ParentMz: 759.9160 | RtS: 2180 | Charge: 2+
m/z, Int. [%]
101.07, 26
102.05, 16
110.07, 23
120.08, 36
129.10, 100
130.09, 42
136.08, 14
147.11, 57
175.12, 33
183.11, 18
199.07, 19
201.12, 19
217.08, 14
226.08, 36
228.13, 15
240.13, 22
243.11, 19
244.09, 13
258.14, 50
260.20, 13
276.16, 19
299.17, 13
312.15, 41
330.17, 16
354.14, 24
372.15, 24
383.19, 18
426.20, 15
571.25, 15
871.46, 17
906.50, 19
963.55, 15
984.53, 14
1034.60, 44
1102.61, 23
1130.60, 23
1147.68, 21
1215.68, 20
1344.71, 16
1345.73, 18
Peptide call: ENQIAIRASFLEK
Assignment confidence: 99%
Runners-up: none in contention
PTMs: none; Theoretical neutral mass: 1517.8202 Da; Precursor error: -1.8 ppm
Peaks accounted for:
y1-H2O	129.10
y1	147.11
y2-H2O	258.14
y9	1034.60
y1-NH3	130.09
Imm-F	120.08
b2-H2O	226.08
Imm-Q	101.07
b3	372.15
b3-H2O	354.14
a10	1102.61
b10	1130.60
y10	1147.68
int NQ	243.11
y2	276.16
a1	102.05
y8	963.55
b2	244.09

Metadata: Peptide fragmentation: HCD. No biological sample was used; the peptides were synthesised.